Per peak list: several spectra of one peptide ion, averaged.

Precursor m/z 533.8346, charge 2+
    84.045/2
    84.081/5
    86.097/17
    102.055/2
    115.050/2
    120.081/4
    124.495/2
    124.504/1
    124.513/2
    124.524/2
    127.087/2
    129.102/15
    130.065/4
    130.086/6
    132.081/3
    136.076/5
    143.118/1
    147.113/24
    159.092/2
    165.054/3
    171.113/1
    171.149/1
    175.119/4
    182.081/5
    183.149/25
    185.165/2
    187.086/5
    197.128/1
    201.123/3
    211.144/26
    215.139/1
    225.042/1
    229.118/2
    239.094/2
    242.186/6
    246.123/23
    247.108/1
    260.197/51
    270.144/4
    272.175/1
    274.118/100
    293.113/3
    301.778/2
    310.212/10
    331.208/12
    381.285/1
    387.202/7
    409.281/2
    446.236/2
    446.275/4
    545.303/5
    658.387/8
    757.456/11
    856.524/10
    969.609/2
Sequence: PLVVLVDGVR
Confidence: 99%
Chemical formula: C49H87N13O13
Matched peaks: {"y1": 175.119, "y3": 331.208, "y4": 446.236, "y5": 545.303, "y6": 658.387, "y7": 757.456, "y8": 856.524, "y9": 969.609, "b2": 211.144, "b3": 310.212, "b4": 409.281, "a2": 183.149, "a4": 381.285, "Imm-L/I": 86.097}

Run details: The sample analysed here came from Escherichia coli. The peptide ions were fragmented by HCD.